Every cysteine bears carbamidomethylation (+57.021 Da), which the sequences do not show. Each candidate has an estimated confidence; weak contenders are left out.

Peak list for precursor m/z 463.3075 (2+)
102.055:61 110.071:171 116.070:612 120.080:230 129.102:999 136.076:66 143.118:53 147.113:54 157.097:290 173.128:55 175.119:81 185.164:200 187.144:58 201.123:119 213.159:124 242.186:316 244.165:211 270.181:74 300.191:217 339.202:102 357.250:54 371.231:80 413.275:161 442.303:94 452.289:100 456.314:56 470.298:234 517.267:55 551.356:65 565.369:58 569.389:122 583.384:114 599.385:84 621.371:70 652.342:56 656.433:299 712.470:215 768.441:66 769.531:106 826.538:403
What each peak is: 129.102 [a2] | 116.070 [y1] | 826.538 [y8] | 242.186 [a3] | 656.433 [y6] | 157.097 [b2] | 470.298 [b5] | 300.191 [internal SLV] | 244.165 [y2] | 185.164 [internal LV-CO] | 413.275 [internal LSLV] | 213.159 [internal LV] | 201.123 [internal LS] | 339.202 [b4-H2O] | 452.289 [b5-H2O] | 442.303 [a5] | 371.231 [internal GLSL] | 270.181 [b3] | 551.356 [b6-H2O] | 456.314 [y4] | 173.128 [internal LS-CO] | 357.250 [y3]
Peptide: VGLSLVLKP 99%
Modifications: none
Formula: C44H80N10O11
Calculated mass: 924.6008 Da
Mass error: -0.4 ppm
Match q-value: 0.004
Neutral mass: 924.600 Da

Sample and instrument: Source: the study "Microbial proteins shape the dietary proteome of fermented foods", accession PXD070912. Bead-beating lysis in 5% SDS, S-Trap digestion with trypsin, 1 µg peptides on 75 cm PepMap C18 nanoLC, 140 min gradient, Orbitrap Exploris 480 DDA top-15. Sample conditions: material: tempeh; extract: SDS lysate, S-Trap tryptic peptides. The peptides come from proteins digested with trypsin. Instrument used: Orbitrap Exploris 480. Fragmentation used: HCD.